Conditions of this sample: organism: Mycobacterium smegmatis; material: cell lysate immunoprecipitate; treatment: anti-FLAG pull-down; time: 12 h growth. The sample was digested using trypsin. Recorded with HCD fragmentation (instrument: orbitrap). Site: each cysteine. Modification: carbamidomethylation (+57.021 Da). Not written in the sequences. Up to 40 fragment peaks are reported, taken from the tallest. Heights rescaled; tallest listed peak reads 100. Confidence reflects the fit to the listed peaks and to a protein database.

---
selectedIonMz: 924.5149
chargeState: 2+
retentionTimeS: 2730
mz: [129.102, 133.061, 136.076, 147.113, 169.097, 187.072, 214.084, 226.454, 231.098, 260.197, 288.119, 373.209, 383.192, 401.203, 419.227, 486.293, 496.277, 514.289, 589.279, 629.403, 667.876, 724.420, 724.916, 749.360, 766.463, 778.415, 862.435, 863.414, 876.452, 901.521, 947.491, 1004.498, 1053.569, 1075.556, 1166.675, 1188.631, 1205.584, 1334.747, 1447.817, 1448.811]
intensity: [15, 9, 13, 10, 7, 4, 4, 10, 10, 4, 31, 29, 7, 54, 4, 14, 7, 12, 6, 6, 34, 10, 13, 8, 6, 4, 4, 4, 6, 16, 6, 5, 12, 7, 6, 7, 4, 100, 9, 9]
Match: TEGIIPAIESAHAVAGALK (very strong, 99%)
Chemical formula: C82H138N22O26 | Calculated monoisotopic mass: 1847.0153 Da | Precursor mass error: -0.0 ppm | Intensity explained: 77% | Bonds covered: 9 of 18 | Stretches of unproven order: T1-E2, P6-I8, E9-A11, A13-A17
Peak assignments: 147.113 (y1) | 260.197 (y2) | 629.403 (y7) | 766.463 (y8) | 1053.569 (y11) | 1334.747 (y14) | 667.876 (y14^2) | 1447.817 (y15) | 724.420 (y15^2) | 231.098 (b2) | 288.119 (b3) | 401.203 (b4) | 514.289 (b5) | 129.102 (y1-H2O) | 383.192 (b4-H2O) | 496.277 (b5-H2O) | 373.209 (a4) | 486.293 (a5) | 169.097 (int. PA) | 187.072 (int. EG) | 724.916 (y15^2 M+1) | 1448.811 (y15 M+1)